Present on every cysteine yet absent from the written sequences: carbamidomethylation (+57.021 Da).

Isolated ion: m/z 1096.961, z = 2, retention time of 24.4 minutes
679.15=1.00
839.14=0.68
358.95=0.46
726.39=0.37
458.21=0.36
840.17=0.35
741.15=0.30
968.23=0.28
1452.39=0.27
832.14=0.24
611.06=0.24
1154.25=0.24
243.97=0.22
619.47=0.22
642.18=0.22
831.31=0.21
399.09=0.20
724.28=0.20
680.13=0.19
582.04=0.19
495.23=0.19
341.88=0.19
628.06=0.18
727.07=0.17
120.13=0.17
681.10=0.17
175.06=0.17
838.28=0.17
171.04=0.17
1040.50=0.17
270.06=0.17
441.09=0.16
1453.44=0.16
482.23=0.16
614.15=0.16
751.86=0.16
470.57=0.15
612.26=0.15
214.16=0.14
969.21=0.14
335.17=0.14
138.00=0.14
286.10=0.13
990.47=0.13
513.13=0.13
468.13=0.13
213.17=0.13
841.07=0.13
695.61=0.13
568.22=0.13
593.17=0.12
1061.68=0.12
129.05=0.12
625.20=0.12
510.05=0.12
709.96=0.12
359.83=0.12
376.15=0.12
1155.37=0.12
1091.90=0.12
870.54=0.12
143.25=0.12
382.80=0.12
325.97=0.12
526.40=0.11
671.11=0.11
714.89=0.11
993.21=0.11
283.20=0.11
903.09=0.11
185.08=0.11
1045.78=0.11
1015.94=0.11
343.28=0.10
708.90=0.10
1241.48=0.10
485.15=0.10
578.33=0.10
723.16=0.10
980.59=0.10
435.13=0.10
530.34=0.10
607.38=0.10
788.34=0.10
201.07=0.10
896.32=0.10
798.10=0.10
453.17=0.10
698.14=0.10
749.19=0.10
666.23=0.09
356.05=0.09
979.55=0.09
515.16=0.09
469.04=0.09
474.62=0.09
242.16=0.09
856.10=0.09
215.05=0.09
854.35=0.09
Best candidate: GIVNEDLPNSWECPSCCR 0.99
Modifications: only the fixed ones
Formula: C89H137N27O32S3
Monoisotopic mass: 2191.9085 Da
Bond coverage: 12 of 17
Residues the ladder does not order: G1-I2, N4-E5, N9-S10, S15-C17
Assignments: 171.04 is b2; 175.06 is y1; 270.06 is b3; 356.05 is a4; 485.15 is a5; 513.13 is b5; 582.04 is y4; 611.06 is b6-NH3; 628.06 is b6; 679.15 is y5; 680.13 is y5 M+1; 723.16 is b7-H2O; 724.28 is b7-NH3; 726.39 is y11²⁺; 741.15 is b7; 838.28 is b8; 839.14 is y6; 840.17 is y6 M+1; 968.23 is y7; 969.21 is y7 M+1; 1154.25 is y8; 1155.37 is y8 M+1; 1452.39 is y11; 1453.44 is y11 M+1

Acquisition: Species listed for the study: Drosophila melanogaster and Homo sapiens. The digest was prepared with trypsin. Instrument = Orbitrap Fusion. Fragment tolerance: 0.5 m/z.